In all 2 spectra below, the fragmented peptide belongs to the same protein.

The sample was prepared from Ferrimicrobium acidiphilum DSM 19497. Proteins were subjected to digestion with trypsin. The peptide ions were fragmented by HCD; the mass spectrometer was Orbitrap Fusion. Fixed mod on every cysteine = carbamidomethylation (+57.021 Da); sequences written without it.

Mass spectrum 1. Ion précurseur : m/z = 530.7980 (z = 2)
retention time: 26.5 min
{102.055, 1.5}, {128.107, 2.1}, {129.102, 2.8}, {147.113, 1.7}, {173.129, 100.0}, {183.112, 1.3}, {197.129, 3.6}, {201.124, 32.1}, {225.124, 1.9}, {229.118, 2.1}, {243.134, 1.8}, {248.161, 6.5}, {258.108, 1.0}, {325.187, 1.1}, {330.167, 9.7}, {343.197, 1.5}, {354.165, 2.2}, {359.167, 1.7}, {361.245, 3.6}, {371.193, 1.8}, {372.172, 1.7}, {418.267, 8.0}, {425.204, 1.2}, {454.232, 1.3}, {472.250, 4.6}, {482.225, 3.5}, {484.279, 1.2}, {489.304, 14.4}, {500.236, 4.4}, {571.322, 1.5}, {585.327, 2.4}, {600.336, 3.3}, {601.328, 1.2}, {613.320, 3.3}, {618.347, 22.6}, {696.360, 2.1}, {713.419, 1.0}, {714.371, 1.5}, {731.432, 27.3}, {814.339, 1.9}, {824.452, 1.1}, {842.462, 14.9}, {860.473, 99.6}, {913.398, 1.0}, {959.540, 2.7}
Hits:
  TVEIQ(deam)AGLTK (confidence 0.99)
Peak labels:
147.11: y1
248.16: y2
361.25: y3
418.27: y4
489.30: y5
618.35: y6
731.43: y7
860.47: y8
959.54: y9
201.12: b2
330.17: b3
129.10: y1-18
600.34: y6-18
713.42: y7-18
842.46: y8-18
183.11: b2-18
173.13: a2
225.12: int(EI-18)
229.12: int(VE)
243.13: int(EI)
258.11: int(Q(deam)AG)
343.20: int(AGLT)
371.19: int(IQ(deam)AG)
102.06: Imm-E

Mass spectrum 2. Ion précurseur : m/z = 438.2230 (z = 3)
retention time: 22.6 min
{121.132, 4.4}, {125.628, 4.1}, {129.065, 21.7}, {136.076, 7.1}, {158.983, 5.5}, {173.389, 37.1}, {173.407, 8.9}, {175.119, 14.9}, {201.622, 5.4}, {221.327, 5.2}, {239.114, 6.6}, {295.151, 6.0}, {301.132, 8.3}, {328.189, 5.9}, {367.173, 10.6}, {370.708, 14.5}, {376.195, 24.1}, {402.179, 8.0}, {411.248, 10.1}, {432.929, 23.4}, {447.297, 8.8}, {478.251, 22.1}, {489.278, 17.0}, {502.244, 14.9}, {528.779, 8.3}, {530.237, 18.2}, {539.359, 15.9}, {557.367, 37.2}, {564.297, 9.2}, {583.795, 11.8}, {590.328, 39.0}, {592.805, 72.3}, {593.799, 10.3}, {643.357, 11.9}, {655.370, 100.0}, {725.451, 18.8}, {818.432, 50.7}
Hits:
  GAGATHYPFVHR (confidence 0.99)
Peak labels:
175.12: y1
411.25: y3
655.37: y5
328.19: y5^2+
818.43: y6
478.25: y7^2+
528.78: y8^2+
564.30: y9^2+
592.81: y10^2+
129.07: b2
295.15: y2-17
583.80: y10-18^2+
239.11: b4-18
301.13: int(HY)
367.17: int(GATH)
402.18: int(THY)
136.08: Imm-Y

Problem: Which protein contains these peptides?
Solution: Protein-export membrane protein SecF (secF, A0A0D8FY72).

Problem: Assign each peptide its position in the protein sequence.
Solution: GAGATHYPFVHR (38-49), TVEIQAGLTK (121-130).

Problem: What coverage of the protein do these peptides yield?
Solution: They cover 6% of the protein, 22 of its 365 residues.